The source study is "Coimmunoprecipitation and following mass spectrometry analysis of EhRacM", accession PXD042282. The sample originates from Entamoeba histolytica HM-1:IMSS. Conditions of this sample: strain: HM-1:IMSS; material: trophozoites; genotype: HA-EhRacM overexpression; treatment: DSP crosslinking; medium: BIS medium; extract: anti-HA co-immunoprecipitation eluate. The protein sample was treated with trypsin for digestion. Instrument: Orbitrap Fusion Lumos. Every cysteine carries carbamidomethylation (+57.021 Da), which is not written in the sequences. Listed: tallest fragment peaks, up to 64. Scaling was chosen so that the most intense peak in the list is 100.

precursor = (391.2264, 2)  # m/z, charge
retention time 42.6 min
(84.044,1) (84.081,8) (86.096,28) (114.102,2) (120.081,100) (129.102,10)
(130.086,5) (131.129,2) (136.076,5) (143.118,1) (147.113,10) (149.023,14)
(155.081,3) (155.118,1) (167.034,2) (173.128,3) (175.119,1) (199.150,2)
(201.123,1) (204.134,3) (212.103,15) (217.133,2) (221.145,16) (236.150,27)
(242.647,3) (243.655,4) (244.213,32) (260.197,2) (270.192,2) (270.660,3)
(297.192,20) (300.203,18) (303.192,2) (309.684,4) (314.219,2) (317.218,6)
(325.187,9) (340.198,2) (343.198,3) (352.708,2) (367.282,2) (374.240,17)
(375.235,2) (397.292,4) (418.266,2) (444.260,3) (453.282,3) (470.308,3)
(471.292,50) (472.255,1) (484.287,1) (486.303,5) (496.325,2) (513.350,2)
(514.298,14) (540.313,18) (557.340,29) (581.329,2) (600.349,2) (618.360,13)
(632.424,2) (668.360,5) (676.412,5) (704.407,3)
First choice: LSYTLGK
Posterior probability: 90%
PTMs: none
Molecular formula: C36H60N8O11
Monoisotopic mass: 780.4382 Da
Share of listed intensity explained: 16%
Bond coverage: 6 of 6
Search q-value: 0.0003
Protein match: Protein kinase, putative (EHI_141930, C4LW39)
Location: 315-321
Order taken from the database: none
Annotated peaks:
immonium K-NH3 84.081
immonium L/I 86.096
y1-H2O 129.102
y1-NH3 130.086
immonium Y 136.076
y1 147.113
a2 173.128
b2 201.123
y2 204.134
y3 317.218
y4 418.266
y5 581.329
y6 668.360